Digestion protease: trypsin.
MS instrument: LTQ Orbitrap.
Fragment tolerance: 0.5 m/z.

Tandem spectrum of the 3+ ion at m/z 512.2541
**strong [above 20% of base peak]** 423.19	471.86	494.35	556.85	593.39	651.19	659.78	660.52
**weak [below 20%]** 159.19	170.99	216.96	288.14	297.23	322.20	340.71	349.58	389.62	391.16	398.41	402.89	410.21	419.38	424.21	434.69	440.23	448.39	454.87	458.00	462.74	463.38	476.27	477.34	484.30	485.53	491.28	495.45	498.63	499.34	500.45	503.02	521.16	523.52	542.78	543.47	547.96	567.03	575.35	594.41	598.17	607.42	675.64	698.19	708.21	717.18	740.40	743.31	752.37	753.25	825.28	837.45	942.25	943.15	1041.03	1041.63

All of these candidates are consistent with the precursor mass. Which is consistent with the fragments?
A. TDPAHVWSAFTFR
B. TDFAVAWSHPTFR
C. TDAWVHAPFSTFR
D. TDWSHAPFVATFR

The answer is D. Matching b and y ions: 9 for A, 8 for B, 10 for C and 24 for D.

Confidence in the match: firm, 99%
Labelled peaks:
mz,ion
159.19,imm(W)
216.96,b2
322.20,y2
419.38,y7 2+
423.19,y3
424.21,y3 isotope
454.87,y8 2+
471.86,b8 2+
476.27,y4-H2O
477.34,y4-H2O isotope
494.35,y4
495.45,y4 isotope
521.16,b9 2+
547.96,b10-H2O 2+
556.85,b10 2+
567.03,y10 2+
575.35,y5-H2O
593.39,y5
594.41,y5 isotope
607.42,b11 2+
659.78,y11 2+
698.19,b6
740.40,y6
837.45,y7
942.25,b8
943.15,b8 isotope
1041.63,b9